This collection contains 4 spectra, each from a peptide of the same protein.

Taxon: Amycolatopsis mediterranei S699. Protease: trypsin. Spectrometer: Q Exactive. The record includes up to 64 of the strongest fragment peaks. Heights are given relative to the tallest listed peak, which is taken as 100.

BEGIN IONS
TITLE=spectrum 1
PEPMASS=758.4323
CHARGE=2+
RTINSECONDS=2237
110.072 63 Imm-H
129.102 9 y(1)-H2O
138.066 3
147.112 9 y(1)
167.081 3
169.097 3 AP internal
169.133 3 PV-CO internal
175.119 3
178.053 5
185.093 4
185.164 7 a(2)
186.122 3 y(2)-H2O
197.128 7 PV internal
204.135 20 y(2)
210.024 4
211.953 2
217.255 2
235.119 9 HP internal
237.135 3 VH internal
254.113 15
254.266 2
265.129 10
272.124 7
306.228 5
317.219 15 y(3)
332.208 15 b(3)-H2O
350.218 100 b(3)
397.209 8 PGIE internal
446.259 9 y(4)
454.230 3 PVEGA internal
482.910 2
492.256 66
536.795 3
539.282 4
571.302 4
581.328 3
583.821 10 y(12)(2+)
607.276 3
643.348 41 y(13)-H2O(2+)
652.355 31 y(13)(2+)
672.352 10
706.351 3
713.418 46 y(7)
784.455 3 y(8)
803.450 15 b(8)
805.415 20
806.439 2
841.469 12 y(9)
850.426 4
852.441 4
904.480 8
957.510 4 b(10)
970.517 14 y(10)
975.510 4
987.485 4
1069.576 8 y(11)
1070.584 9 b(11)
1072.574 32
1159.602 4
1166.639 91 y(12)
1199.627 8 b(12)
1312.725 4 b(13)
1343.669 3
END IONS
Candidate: IVHPVEGAPGIELGK (prob. 99%)
Another precursor seems to contribute: ATPSSPAVVVDPGYR (2+), giving 175.119: y(1), 492.256: y(4), 706.351: y(6), 805.415: y(7), 1072.574: y(10), 1159.602: y(11)

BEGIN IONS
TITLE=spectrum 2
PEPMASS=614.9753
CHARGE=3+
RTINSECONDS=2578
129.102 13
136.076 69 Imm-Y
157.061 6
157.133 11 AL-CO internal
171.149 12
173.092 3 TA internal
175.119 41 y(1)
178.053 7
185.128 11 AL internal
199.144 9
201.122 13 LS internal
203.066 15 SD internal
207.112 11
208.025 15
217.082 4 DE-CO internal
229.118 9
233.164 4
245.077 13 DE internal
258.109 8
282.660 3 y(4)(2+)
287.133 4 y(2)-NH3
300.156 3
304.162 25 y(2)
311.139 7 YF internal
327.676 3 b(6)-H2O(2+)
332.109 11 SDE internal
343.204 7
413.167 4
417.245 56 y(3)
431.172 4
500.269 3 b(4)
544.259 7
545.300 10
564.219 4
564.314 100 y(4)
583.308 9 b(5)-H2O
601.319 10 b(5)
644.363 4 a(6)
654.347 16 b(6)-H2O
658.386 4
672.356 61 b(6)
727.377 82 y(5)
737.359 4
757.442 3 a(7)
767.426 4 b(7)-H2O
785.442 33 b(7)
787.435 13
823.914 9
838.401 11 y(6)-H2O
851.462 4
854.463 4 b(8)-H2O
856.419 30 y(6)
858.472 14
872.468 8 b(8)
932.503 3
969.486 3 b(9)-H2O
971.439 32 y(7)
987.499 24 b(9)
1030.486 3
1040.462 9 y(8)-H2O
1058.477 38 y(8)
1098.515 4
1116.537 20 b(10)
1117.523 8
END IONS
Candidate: KLEETALSDEYFIER (prob. 99%)

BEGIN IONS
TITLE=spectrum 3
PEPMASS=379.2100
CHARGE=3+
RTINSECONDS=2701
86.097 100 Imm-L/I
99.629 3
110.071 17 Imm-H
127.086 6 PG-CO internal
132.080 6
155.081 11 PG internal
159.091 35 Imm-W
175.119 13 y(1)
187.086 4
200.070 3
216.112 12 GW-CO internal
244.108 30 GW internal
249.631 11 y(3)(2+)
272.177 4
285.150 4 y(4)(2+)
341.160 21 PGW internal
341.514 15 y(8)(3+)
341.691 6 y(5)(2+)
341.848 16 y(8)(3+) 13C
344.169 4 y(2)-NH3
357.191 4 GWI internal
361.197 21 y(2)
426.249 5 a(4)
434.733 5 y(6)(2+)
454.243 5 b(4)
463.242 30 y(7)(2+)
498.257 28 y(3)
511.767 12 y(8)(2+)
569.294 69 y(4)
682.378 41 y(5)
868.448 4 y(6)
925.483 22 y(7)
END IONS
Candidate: LPGWIAHWR (prob. 99%)

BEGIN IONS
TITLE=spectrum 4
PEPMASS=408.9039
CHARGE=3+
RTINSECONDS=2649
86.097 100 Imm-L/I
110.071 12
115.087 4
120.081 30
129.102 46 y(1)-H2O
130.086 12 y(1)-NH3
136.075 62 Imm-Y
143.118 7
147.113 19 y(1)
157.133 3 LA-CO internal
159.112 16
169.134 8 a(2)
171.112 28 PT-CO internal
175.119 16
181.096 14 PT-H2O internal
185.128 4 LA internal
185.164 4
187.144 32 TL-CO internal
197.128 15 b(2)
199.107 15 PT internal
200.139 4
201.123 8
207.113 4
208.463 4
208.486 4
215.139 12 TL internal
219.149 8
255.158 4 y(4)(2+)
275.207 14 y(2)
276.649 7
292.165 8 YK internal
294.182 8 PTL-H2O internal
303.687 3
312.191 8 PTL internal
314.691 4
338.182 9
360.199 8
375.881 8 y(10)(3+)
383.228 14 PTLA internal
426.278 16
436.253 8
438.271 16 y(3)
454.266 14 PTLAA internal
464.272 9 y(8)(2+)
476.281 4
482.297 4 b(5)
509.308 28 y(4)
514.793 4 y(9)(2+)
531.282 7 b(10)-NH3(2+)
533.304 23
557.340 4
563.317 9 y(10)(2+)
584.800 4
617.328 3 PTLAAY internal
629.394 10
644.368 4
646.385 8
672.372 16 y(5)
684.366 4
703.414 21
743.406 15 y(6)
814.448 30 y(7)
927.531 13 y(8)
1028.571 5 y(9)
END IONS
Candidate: VPTLAAYAYKK (prob. 99%)

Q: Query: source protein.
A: Citrate synthase (RAM_43260, A0A9R0P6E0).

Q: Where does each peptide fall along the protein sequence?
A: IVHPVEGAPGIELGK (28-42), VPTLAAYAYKK (178-188), KLEETALSDEYFIER (352-366), LPGWIAHWR (399-407).

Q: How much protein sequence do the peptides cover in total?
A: 50 of 438 residues, which is 11%.